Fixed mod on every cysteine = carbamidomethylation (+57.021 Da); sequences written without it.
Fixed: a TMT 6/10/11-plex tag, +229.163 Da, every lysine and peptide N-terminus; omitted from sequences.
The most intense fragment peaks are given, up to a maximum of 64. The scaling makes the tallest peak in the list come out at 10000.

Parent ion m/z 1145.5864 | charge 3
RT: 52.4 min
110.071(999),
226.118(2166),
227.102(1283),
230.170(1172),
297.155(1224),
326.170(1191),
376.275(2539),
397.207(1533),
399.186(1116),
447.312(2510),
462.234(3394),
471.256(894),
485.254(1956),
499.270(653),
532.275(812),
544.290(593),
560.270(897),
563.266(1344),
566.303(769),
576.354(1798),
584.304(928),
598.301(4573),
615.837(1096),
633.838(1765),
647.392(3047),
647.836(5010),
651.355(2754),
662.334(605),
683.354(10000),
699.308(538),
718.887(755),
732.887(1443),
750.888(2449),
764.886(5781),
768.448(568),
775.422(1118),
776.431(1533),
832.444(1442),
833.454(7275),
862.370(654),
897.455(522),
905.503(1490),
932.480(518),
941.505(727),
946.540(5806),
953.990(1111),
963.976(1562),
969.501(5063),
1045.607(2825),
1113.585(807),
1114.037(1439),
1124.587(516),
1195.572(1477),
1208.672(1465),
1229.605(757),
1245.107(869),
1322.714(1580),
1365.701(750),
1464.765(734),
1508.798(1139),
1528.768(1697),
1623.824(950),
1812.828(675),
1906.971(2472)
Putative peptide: AM(+15.99)DVIGHPEVAYPSVDWNYVLGEAEAK [99%]
Modified residues: oxidation on M2
Molecular formula: C150[13C]8H238N34[15N]2O47S
Monoisotopic mass: 3433.7270 Da
Mass error: +3.0 ppm
Bonds covered: 21 of 26
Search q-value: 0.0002
From protein: MBL fold metallo-hydrolase (DQK91_08175, A0A6P1ZHB3)
Residues: 479-505
Neutral mass: 3433.737 Da
Residues the ladder does not order: A1-D3, P8-E9, P13-V15
Fragment annotation:
110.071(999) <imm H>,
226.118(2166) <none>,
227.102(1283) <internal PE>,
230.170(1172) <tag ion>,
297.155(1224) <none>,
326.170(1191) <internal PEV>,
376.275(2539) <y1>,
397.207(1533) <internal PEVA>,
399.186(1116) <internal PSVD>,
447.312(2510) <y2>,
462.234(3394) <none>,
471.256(894) <none>,
485.254(1956) <b7²⁺>,
499.270(653) <b3-CH4SO>,
532.275(812) <none>,
544.290(593) <none>,
560.270(897) <internal PEVAY>,
563.266(1344) <b3>,
566.303(769) <none>,
576.354(1798) <y3>,
584.304(928) <none>,
598.301(4573) <b9²⁺>,
615.837(1096) <none>,
633.838(1765) <none>,
647.392(3047) <y4>,
647.836(5010) <b10²⁺>,
651.355(2754) <none>,
662.334(605) <b4>,
683.354(10000) <b11²⁺>,
699.308(538) <internal PSVDWN>,
718.887(755) <none>,
732.887(1443) <none>,
750.888(2449) <none>,
764.886(5781) <b12²⁺>,
768.448(568) <b6-CH4SO>,
775.422(1118) <b5>,
776.431(1533) <y5>,
832.444(1442) <b6>,
833.454(7275) <y6>,
862.370(654) <none>,
897.455(522) <b15-H2O²⁺>,
905.503(1490) <b7-CH4SO>,
932.480(518) <none>,
941.505(727) <a7>,
946.540(5806) <y7>,
953.990(1111) <y15²⁺>,
963.976(1562) <b16²⁺>,
969.501(5063) <b7>,
1045.607(2825) <y8>,
1113.585(807) <none>,
1114.037(1439) <b18²⁺>,
1124.587(516) <none>,
1195.572(1477) <b19²⁺>,
1208.672(1465) <y9>,
1229.605(757) <none>,
1245.107(869) <b20²⁺>,
1322.714(1580) <y10>,
1365.701(750) <b11>,
1464.765(734) <b12-CH4SO>,
1508.798(1139) <y11>,
1528.768(1697) <b12>,
1623.824(950) <y12>,
1812.828(675) <none>,
1906.971(2472) <y15>

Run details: The sample was taken from Oceanidesulfovibrio marinus. Digested with trypsin. Mass spectrometer: Q Exactive Plus. Fragmentation method: HCD.